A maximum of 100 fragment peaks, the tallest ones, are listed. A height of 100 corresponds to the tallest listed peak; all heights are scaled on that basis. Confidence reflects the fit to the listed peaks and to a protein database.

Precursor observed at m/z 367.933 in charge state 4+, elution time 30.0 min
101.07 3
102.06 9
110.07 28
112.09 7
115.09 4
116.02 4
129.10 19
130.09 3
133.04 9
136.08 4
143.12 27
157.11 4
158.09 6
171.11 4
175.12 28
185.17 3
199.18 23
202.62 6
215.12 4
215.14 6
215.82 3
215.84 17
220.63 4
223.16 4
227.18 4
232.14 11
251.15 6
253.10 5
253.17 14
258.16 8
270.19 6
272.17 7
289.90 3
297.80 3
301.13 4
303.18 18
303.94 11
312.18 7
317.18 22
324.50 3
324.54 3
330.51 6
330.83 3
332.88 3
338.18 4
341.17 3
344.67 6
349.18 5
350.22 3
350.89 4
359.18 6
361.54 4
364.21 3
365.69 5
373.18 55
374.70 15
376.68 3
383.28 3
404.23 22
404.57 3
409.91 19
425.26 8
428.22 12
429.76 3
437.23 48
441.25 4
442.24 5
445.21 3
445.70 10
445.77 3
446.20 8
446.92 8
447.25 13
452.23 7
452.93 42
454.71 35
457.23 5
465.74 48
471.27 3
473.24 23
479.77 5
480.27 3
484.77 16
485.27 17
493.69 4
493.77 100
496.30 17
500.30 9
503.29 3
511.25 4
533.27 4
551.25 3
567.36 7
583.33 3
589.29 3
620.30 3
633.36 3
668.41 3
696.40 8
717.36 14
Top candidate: HLVETHYHNYR (probable, 90%)
Modified residues: none
Elemental formula: C66H93N21O18
Matched intensity: 13%
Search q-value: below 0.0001
Protein: Ribonuclease P protein subunit p40 (Rpp40, Q8R1F9)
Location: 31-41
Measured neutral mass: 1467.703 Da
Order not fixed by the main ion series: H1-L2, E4-T5
Fragment matches: 110.07 is H immonium, 175.12 is y1, 717.36 is b6, 102.06 is E immonium, 452.23 is y3, 112.09 is R-17 immonium, 158.09 is y1-17, 251.15 is b2, 136.08 is Y immonium, 338.18 is y2, 223.16 is a2, 157.11 is y1-18, 376.68 is y5^2, 551.25 is y8-18^2, 445.21 is y6^2, 350.22 is b3, 589.29 is y4
Probably mixed in: IIRPSETAGR [z=3] - 227.18 is b2, 232.14 is y2, 303.18 is y3, 383.28 is b3, 404.23 is y4, 533.27 is y5, 567.36 is b5, 620.30 is y6, 696.40 is b6

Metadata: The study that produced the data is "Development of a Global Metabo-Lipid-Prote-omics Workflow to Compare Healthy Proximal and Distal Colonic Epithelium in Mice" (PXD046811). Organism: Mus musculus. Conditions of this sample: genotype: wild type; health: healthy. Digestion protease: trypsin. Acquisition: HCD on Q Exactive HF-X.